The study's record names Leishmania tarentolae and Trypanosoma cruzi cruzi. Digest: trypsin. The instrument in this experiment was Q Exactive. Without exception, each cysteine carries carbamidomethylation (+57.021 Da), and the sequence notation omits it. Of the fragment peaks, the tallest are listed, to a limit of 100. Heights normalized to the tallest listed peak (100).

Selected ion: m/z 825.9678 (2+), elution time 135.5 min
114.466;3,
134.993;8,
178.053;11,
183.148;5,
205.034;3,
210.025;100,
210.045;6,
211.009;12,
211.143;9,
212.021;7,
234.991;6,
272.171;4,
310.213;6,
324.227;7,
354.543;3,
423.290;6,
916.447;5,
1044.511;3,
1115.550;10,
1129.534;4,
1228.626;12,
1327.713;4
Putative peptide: IPLVLAQMDDLGIPR - almost certain
Theoretical neutral mass: 1649.9175 Da; Matched intensity: 30%; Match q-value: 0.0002; Precursor neutral mass: 1649.921 Da; Residues the ladder does not order: I1-P2, M8-I13, P14-R15
Fragment assignments: 183.148 a2, 211.143 b2, 272.171 y2, 310.213 internal-PLV, 324.227 b3, 423.290 b4, 916.447 y8, 1044.511 y9, 1115.550 y10, 1228.626 y11, 1327.713 y12